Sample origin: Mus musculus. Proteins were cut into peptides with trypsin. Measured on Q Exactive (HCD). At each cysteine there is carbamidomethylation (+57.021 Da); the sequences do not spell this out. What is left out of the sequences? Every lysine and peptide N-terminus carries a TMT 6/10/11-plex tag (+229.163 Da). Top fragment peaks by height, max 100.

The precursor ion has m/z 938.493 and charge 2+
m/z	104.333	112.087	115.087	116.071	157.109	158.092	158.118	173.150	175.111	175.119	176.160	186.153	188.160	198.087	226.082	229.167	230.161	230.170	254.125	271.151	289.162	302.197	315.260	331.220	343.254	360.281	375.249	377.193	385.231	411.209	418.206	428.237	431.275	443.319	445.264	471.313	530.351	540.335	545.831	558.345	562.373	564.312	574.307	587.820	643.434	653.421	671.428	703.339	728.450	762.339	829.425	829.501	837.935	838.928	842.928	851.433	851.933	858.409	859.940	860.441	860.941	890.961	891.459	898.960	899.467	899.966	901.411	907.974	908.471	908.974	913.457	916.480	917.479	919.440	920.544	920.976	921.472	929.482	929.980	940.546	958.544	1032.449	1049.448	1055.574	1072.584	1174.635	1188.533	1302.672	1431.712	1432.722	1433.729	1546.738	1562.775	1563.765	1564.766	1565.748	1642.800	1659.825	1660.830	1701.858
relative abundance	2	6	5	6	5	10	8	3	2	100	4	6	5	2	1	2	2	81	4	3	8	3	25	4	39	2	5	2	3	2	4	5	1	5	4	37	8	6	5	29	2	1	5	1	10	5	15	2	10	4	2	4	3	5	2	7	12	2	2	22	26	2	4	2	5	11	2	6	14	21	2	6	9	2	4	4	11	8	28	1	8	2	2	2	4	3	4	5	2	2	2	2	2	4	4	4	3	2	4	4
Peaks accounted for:
175.119	y1
331.220	y2
445.264	y3
574.307	y4
343.254	b1
471.313	b2
558.345	b3
671.428	b4
728.450	b5
829.501	b6
958.544	b7
1072.584	b8
1302.672	b10
1431.712	b11
1701.858	b13
851.433	b13++
157.109	y1-H2O
158.092	y1-NH3
428.237	y3-NH3
901.411	y7-NH3
1188.533	y10-NH3
540.335	b3-H2O
653.421	b4-H2O
842.928	b13-NH3++
315.260	a1
443.319	a2
530.351	a3
643.434	a4
929.482	p-H2O++
929.980	p-NH3++
271.151	internal NR
112.087	imm(R-NH3)
230.170	intact tag
851.933	b13++ 13C
1432.722	b11 13C
1433.729	b11 13C2
Hits:
1. LQSIGTENTEENRR [99%]
Modifications: only the fixed ones
Formula: C73[13C]4H131N24[15N]O29
Calculated monoisotopic mass: 1874.9649 Da
Backbone bonds with an ion: 12 of 13
Order not fixed by the main ion series: T9-E10